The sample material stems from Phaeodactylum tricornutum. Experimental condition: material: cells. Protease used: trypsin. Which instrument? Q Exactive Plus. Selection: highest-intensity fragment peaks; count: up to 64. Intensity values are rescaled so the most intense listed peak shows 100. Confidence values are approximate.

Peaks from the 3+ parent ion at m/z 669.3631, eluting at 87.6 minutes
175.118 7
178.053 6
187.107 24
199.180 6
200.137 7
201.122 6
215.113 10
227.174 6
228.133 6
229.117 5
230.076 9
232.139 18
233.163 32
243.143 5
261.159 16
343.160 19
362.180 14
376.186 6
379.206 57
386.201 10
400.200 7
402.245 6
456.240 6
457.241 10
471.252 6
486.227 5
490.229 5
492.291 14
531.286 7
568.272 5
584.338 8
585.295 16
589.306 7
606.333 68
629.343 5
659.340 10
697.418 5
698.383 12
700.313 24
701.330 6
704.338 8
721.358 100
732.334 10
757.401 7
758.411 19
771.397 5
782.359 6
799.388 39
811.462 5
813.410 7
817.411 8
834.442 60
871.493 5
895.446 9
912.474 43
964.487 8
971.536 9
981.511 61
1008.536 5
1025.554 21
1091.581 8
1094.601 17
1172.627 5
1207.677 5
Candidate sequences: unidentified
Precursor neutral mass: 2005.067 Da